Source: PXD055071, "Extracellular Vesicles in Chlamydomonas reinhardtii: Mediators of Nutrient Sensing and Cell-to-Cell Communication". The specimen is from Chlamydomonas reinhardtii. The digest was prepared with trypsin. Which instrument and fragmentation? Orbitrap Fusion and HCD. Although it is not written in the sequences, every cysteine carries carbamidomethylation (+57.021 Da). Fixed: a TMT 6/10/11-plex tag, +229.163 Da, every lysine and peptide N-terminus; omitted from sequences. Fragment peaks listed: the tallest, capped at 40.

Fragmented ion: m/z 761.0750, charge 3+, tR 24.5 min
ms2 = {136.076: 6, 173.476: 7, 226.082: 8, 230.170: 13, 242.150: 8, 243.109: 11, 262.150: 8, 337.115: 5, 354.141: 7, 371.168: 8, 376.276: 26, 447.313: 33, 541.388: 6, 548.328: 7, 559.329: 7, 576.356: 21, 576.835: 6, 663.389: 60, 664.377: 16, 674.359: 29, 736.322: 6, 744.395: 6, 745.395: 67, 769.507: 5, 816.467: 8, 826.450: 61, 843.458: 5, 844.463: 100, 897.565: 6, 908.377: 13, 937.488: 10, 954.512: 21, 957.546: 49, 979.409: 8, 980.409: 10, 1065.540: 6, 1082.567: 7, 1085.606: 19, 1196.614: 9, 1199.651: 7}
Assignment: ESIDAVLQNQQYSEAK 0.99
Modifications: only the fixed ones
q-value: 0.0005
From protein: Dynein light chain Tctex1 (CHLRE_01g004250v5, O64980)
Species: Chlamydomonas reinhardtii
Observed mass: 2280.203 Da
Annotated peaks:
imm Y 136.076
whole tag 230.170
internal-LQ 242.150
internal-QN 243.109
internal-QNQ 371.168
y1 376.276
y2 447.313
b3 559.329
y3 576.356
y4 663.389
b4 674.359
b5 745.395
a6 816.467
y5 826.450
b6 844.463
y6-NH3 937.488
y6 954.512
b7 957.546
y7-NH3 1065.540
y7 1082.567
b8 1085.606
y8 1196.614
b9 1199.651